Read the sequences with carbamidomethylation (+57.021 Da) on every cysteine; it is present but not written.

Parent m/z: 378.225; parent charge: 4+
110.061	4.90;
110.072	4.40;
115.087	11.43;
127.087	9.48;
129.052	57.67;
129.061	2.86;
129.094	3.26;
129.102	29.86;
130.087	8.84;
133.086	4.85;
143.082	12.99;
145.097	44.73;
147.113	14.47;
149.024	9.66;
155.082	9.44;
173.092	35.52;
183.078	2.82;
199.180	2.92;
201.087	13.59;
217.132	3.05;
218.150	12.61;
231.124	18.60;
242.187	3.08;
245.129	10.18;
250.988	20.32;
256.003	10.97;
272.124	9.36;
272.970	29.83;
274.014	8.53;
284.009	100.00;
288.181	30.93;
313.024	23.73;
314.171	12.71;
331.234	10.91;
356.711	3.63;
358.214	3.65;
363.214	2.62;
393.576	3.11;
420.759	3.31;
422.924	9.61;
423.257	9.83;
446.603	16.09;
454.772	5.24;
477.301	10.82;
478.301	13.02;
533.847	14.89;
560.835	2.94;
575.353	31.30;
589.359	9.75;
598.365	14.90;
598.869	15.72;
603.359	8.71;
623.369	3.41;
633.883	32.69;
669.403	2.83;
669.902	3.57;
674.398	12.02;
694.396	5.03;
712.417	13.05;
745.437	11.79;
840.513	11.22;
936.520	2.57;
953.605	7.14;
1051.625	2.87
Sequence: ATAAELLKHPFLAK [99%]
Cleavages seen: 12 of 13
Organism: Homo sapiens
Measured neutral mass: 1508.871 Da
Stretches of unproven order: A1-T2
Peak annotations:
y1: 147.11
y2: 218.15
y3: 331.23
y4: 478.30
y5: 575.35
y5^2: 288.18
y6: 712.42
y6^2: 356.71
y7: 840.51
y7^2: 420.76
y8: 953.61
y8^2: 477.30
y9^2: 533.85
y10^2: 598.37
y11^2: 633.88
y11^3: 422.92
y12^2: 669.40
y12^3: 446.60
b2: 173.09
y1-18: 129.10
y1-17: 130.09
y10-18^2: 589.36
b2-18: 155.08
a2: 145.10
AA-28 internal: 115.09
AA internal: 143.08
AE-18 internal: 183.08
AE internal: 201.09
PF-28 internal: 217.13
LK internal: 242.19
PF internal: 245.13
AAE internal: 272.12
AEL internal: 314.17
PFL internal: 358.21
KHP internal: 363.21
imm H: 110.07
y11^3 13C: 423.26
y10^2 13C: 598.87
y12^2 13C: 669.90

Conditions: The sample was sourced from Homo sapiens. The protease here was trypsin. Fragmentation | HCD.